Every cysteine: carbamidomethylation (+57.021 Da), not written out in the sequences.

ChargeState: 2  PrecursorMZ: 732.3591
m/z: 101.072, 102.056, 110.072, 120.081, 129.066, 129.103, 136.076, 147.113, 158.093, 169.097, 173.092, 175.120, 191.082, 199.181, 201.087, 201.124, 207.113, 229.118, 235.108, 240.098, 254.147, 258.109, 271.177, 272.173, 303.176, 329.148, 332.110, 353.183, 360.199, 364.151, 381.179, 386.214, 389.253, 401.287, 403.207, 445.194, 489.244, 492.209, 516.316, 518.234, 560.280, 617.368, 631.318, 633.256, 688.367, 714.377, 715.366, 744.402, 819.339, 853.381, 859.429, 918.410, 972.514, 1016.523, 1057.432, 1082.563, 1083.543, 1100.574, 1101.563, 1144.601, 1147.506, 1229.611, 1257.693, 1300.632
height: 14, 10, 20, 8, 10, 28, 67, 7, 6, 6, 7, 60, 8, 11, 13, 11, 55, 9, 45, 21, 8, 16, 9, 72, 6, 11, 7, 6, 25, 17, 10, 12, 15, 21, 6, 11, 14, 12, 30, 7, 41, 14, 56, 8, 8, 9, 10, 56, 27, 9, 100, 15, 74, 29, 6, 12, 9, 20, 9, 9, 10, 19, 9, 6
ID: YAEQLDLAAEGQR
Estimated probability: 0.99
Modified residues: none
Formula: C62H98N18O23
Calculated monoisotopic mass: 1462.7052 Da
Mass error: -1.1 ppm
Share of listed intensity explained: 62%
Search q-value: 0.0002
Observed mass: 1462.704 Da
Fragment ions:
101.072 immonium Q
102.056 immonium E
136.076 immonium Y
158.093 y1-NH3
173.092 internal AE-CO
175.120 y1
201.087 internal AE
201.124 internal LD-CO
207.113 a2
229.118 internal LD
235.108 b2
240.098 internal EQ-H2O
258.109 internal EQ
303.176 y2
329.148 internal AEQ
360.199 y3
364.151 b3
489.244 y4
492.209 b4
560.280 y5
631.318 y6
744.402 y7
859.429 y8
972.514 y9
1082.563 y10-H2O
1083.543 y10-NH3
1100.574 y10
1229.611 y11

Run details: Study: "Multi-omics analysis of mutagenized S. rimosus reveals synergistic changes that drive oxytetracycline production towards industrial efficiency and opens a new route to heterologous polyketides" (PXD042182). The analysed material came from Streptomyces rimosus subsp. rimosus. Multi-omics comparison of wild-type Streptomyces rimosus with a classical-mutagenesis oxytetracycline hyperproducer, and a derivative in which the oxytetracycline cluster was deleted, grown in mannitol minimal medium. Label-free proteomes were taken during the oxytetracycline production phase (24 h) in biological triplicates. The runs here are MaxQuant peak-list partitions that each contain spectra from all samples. Sample details: material: cells. Proteins were subjected to digestion with trypsin. The experiment used Q Exactive HF as its mass spectrometer. Charge deconvolution was applied to those fragments whose charge was readable.